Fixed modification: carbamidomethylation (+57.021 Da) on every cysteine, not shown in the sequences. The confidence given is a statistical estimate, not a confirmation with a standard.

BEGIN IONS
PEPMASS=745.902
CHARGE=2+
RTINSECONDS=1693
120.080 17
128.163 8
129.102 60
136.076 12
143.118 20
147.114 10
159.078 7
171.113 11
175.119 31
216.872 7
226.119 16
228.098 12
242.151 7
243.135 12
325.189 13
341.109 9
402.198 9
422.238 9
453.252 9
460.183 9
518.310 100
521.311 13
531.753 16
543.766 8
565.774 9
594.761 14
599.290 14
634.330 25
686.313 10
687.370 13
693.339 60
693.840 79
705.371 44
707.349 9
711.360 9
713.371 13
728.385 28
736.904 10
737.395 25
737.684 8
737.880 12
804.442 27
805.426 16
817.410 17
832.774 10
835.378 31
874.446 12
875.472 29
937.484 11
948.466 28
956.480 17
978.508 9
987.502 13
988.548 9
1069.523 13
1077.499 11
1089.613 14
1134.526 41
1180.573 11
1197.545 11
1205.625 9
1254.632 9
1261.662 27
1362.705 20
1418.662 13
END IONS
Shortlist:
- KTGDTLAVAGPAFSR, probability 99%
Intensity explained: 28%
Neutral mass: 1489.789 Da
Residues whose order the peaks leave open: G3-D4, G10-S14
Interpreted peaks:
- 175.119: y_1
- 634.330: y_6
- 705.371: y_7
- 804.442: y_8
- 875.472: y_9
- 988.548: y_10
- 1089.613: y_11
- 1261.662: y_13
- 1362.705: y_14
- 402.198: b_4
- 687.370: b_7
- 736.904: prec-H2O^2+
- 737.395: prec-NH3^2+
- 226.119: int(AGP)
- 242.151: int(AVA)
- 325.189: int(VAGP)
- 120.080: imm F

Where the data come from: Peptides were generated by digestion with trypsin. Acquisition: HCD on LTQ Orbitrap Elite.